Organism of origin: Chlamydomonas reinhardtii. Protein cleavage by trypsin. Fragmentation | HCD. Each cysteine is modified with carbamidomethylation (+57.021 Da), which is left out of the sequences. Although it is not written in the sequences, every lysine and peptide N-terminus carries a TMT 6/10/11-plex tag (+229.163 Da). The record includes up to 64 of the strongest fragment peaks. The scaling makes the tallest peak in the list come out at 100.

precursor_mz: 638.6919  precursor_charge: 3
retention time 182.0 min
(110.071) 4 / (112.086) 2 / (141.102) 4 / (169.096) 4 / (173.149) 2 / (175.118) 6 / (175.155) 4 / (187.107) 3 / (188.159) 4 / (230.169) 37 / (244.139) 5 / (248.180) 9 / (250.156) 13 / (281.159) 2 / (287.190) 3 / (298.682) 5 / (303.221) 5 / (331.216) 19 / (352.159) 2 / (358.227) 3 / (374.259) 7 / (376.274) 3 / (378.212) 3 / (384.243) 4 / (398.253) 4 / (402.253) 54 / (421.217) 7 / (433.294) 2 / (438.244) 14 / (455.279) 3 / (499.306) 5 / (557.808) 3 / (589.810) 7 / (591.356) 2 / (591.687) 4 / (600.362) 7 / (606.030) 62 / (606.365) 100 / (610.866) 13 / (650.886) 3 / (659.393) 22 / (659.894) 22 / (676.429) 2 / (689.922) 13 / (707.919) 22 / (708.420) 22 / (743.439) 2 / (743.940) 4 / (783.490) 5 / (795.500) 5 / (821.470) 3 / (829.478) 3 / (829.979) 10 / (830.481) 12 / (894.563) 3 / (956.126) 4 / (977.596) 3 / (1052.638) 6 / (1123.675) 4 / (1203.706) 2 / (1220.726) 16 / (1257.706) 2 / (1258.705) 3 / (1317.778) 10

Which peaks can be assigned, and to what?
y1 +R	175.118
b1 +T	331.216
b2 +A	402.253
b3 +P	499.306
b7	821.470
b10++ +TVK	689.922
y2-H3PO4	244.139
y4-H3PO4	438.244
y5-H3PO4	795.500
y5-H3PO4++	398.253
y6-H3PO4	894.563
y8-H3PO4	1052.638
y9-H3PO4	1123.675
y10-H3PO4	1220.726
y10-H3PO4++	610.866
y11-H3PO4	1317.778
y11-H3PO4++	659.393
y12-H3PO4++	707.919
y13-H3PO4++	743.439
b2-H2O	384.243
a1	303.221
a2	374.259
parent-H3PO4+++	606.030
AP-CO internal	141.102
AP internal	169.096
PAGTVK internal	783.490
imm(R-NH3)	112.086
intact tag	230.169
parent-H3PO4+++ 13C	606.365
y11-H3PO4++ 13C	659.894
y12-H3PO4++ 13C	708.420
y13-H3PO4++ 13C	743.940

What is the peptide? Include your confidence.
1. TAPPPAGTVKPPS(ph)R, confident

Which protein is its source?
Uncharacterized protein (CHLRE_17g703850v5, A8IPZ5), residues 43 to 56 (other genes whose proteins hold it: 1).